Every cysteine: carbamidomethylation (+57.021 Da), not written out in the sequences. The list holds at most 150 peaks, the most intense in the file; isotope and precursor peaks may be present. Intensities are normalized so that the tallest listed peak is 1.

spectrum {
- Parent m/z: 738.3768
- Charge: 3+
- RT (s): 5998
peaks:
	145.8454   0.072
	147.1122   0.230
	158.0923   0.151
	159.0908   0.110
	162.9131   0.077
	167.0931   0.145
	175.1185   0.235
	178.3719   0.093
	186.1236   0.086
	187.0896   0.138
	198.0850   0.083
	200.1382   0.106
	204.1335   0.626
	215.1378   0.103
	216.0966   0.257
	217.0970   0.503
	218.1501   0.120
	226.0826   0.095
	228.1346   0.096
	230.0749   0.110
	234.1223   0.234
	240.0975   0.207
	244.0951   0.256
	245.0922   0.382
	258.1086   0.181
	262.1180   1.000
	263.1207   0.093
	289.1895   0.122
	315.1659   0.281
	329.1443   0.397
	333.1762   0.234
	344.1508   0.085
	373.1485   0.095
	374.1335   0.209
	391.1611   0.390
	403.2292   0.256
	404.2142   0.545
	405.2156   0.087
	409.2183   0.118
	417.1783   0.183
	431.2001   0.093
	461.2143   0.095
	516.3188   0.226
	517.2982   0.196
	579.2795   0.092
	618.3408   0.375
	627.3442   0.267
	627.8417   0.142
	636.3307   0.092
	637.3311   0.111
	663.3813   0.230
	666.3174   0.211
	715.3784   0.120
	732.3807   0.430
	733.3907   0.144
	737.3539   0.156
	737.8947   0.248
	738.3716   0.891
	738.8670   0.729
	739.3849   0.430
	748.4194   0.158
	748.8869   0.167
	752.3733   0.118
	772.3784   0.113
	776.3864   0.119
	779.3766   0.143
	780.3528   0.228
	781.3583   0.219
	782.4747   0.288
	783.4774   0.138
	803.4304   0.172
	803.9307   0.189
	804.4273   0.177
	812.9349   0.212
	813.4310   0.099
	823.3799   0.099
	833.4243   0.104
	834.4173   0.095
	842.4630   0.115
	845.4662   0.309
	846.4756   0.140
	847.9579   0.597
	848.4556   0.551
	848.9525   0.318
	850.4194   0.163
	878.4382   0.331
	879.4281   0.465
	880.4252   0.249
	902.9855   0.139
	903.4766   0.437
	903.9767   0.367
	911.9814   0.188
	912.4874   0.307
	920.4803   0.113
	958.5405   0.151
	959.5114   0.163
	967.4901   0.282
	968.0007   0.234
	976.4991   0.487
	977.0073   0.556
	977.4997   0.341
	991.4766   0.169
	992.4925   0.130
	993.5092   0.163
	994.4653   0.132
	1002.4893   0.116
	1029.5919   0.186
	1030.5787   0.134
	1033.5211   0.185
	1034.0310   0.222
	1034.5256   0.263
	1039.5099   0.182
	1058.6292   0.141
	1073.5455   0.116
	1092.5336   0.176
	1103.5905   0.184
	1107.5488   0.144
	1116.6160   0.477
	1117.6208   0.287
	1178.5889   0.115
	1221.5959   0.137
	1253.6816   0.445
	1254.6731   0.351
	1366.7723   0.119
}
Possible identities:
- FNEQAEQIHSAIINTIAEGK 0.99
Mods: none; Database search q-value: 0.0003; Precursor neutral mass: 2212.109 Da; Order not shown by the fragments: A5-Q7
Peak identities: 147.1122 is y1, 167.0931 is y3++, 186.1236 is y2-H2O, 198.0850 is int NT-H2O, 200.1382 is int IN-CO, 204.1335 is y2, 215.1378 is int TI, 216.0966 is int NT, 228.1346 is int IN, 234.1223 is a2, 240.0975 is int EQ-H2O, 245.0922 is b2-NH3, 258.1086 is int EQ, 262.1180 is b2, 263.1207 is b2 isotope, 315.1659 is y3-H2O, 329.1443 is int EQA, 333.1762 is y3, 373.1485 is b3-H2O, 374.1335 is b3-NH3, 391.1611 is b3, 404.2142 is y4, 405.2156 is y4 isotope, 409.2183 is int IHSA, 517.2982 is y5, 618.3408 is y6, 627.3442 is y12++, 627.8417 is y12++ isotope, 732.3807 is y7, 733.3907 is y7 isotope, 738.3716 is parent+++, 803.4304 is y15-H2O++, 803.9307 is y15-NH3++, 804.4273 is y15-NH3++ isotope, 845.4662 is y8, 846.4756 is y8 isotope, 847.9579 is y16++, 848.4556 is y16++ isotope, 848.9525 is y16++ 2nd isotope, 902.9855 is y17-H2O++, 903.4766 is y17-NH3++, 903.9767 is y17-NH3++ isotope, 911.9814 is y17++, 912.4874 is y17++ isotope, 958.5405 is y9, 967.4901 is y18-H2O++, 976.4991 is y18++, 977.0073 is y18++ isotope, 1029.5919 is y10, 1033.5211 is y19++, 1034.0310 is y19++ isotope, 1034.5256 is y19++ 2nd isotope, 1116.6160 is y11, 1117.6208 is y11 isotope, 1253.6816 is y12, 1366.7723 is y13

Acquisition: This one is from Arabidopsis thaliana. Proteolytic enzyme: trypsin.